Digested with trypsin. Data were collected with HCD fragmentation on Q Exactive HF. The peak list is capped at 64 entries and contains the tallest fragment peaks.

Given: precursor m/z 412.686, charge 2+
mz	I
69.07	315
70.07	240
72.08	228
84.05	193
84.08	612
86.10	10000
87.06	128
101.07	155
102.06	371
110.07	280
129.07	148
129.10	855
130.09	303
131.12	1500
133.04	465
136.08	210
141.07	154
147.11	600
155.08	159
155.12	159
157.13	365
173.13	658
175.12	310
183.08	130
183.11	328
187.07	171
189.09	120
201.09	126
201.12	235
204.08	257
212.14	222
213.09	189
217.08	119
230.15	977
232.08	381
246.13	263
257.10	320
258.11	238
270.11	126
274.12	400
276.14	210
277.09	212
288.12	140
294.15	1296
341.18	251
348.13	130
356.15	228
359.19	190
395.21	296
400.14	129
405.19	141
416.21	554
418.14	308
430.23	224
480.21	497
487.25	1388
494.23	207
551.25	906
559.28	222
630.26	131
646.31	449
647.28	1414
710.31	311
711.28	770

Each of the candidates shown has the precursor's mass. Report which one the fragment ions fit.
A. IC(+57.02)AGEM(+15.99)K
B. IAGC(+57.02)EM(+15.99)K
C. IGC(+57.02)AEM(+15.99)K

IC(+57.02)AGEM(+15.99)K (A).

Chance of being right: 99%
Peak annotations: 86.10 immonium L/I, 647.28 y(6)-CH4SO, 487.25 y(5)-CH4SO, 294.15 y(2), 230.15 y(2)-CH4SO, 551.25 y(5), 129.10 y(1)-H2O, 711.28 y(6), 84.08 immonium K-NH3, 147.11 y(1), 416.21 y(4)-CH4SO, 480.21 y(4), 133.04 immonium C(cam), 274.12 b(2), 232.08 int. C(+57.02)A, 102.06 immonium E, 418.14 int. C(+57.02)AGE, 130.09 y(1)-NH3, 246.13 a(2), 204.08 int. C(+57.02)A-CO, 258.11 int. AGE, 356.15 y(6)²⁺, 277.09 int. EM(+15.99), 276.14 y(2)-H2O, 84.05 immonium E-H2O, 359.19 y(3)-CH4SO, 187.07 int. GE, 101.07 int. AG-CO, 129.07 int. AG